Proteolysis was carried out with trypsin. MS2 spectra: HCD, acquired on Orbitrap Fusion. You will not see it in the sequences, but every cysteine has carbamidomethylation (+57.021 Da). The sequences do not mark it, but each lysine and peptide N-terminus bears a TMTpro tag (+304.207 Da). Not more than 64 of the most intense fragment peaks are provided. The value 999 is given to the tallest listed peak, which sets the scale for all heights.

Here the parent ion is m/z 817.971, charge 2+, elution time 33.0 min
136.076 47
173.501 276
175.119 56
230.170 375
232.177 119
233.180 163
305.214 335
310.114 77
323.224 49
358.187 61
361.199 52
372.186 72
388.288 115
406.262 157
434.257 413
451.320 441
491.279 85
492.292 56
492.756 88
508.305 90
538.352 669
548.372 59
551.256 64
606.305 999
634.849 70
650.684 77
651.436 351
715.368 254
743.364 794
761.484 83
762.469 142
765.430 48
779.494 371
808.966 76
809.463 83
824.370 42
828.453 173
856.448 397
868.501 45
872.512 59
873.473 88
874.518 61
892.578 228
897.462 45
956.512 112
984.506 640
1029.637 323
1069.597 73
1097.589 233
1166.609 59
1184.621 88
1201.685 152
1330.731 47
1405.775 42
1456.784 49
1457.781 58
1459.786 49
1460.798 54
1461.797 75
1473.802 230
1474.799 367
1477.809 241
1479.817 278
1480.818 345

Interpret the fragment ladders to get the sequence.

Taking the precursor at m/z 817.971 with its charge of 2+, we get a neutral mass of 1633.927 Da.

y fragments, read from the C-terminus, starting with one water and one proton (19.018):
y1 451.320: +432.302 = K(+304.21)
y2 538.352: +87.032 = S
y3 651.436: +113.084 = L/I
y4 779.494: +128.058 = Q
y5 892.578: +113.084 = L/I
y6 1029.637: +137.059 = H
y8 1201.685: +172.048 = maybe D + G; order not shown
Step from the final y ion to the whole peptide (MH+): 433.25 = E with the terminal +304.21

For the b series, read from the N-terminus and start from a proton (1.007):
b1 434.257: +433.250 = E with the terminal +304.21
b2 491.279: +57.022 = G
b3 606.305: +115.026 = D
b4 743.364: +137.059 = H
b5 856.448: +113.084 = L/I
b6 984.506: +128.058 = Q
b7 1097.589: +113.083 = L/I
b8 1184.621: +87.032 = S
Between the last b ion and the whole peptide (MH+ - H2O): 432.30 = K(+304.21)

The matching peptide is EGDHLQISK; 1633.928 Da is its calculated mass. Caveat: nothing in these steps tells L from I.

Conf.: 0.99
Peak identities: {"b3": 606.305, "b4": 743.364, "y2": 538.352, "b6": 984.506, "y1": 451.320, "b1": 434.257, "b5": 856.448, "y4": 779.494, "y3": 651.436, "whole tag": 305.214, "y6": 1029.637, "a4": 715.368, "b7": 1097.589, "y5": 892.578, "a5": 828.453, "a1": 406.262, "y8": 1201.685, "y4-17": 762.469, "a6": 956.512, "b6^2": 492.756, "b8": 1184.621, "b2": 491.279, "precursor-17^2": 809.463, "y4-18": 761.484, "GDH internal": 310.114, "precursor-18^2": 808.966, "a7": 1069.597, "b4^2": 372.186, "b8-18": 1166.609, "HLQI internal": 492.292}